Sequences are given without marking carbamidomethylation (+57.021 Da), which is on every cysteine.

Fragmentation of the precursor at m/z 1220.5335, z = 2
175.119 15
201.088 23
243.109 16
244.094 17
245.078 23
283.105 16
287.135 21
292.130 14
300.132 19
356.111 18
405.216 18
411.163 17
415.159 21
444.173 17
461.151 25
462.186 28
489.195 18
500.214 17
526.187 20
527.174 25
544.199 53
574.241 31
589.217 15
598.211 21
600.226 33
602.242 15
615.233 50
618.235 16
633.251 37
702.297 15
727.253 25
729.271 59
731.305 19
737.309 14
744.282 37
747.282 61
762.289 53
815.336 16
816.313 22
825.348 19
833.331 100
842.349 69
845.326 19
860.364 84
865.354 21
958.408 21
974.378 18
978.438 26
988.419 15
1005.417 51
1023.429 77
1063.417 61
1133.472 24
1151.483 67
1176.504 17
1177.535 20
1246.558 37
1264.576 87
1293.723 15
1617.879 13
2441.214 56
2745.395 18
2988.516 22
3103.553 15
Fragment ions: {"y4+": 462.186, "y6+ +GN": 633.251, "y7+ +E": 762.289, "y8+ +A": 833.331, "y10+ +TE": 1063.417, "y11+ +I": 1176.504, "b3+ +SAQ": 287.135, "b5+ +SD": 489.195, "b6+ +E": 618.235, "b7+ +E": 747.282, "b8+ +L": 860.364, "b9+ +Y": 1023.429, "b10+ +Q": 1151.483, "b11+ +I": 1264.576, "y2-H2O+": 201.088, "y4-H2O+": 444.173, "y6-H2O+": 615.233, "y7-H2O+": 744.282, "y8-NH3+": 816.313, "b6-H2O+": 600.226, "b7-H2O+": 729.271, "b8-H2O+": 842.349, "b9-H2O+": 1005.417, "b10-H2O+": 1133.472, "b11-H2O+": 1246.558, "int NQ": 243.109, "int QD": 244.094, "int DE": 245.078, "int YQ": 292.130, "int GNQ": 300.132, "int LYQ": 405.216, "int GNQD": 415.159, "int SDEE": 461.151}
Top candidate: SAQSDEELYQIITEAEGNQDEA, probability 0.99
Modifications: none
Chemical formula: C100H154N26O45
Explained intensity: 67%
Bonds covered: 13 of 21
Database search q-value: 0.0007
Precursor neutral mass: 2439.052 Da
Residues the ladder does not order: S1-Q3, S4-D5, T13-E14, G17-N18, Q19-A22

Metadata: The sample was taken from Enterobacter cloacae. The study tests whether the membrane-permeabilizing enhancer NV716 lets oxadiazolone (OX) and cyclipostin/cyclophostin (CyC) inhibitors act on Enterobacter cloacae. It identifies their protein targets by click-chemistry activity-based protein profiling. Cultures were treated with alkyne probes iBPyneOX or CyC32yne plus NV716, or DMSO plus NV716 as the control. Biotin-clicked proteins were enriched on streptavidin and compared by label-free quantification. Recorded for this sample: strain: ATCC 23355; material: cell lysate; extract: streptavidin enrichment of click-labelled proteins. The digest was prepared with trypsin. Acquisition was done on Q Exactive Plus. Charge deconvolution was applied to those fragments whose charge was readable.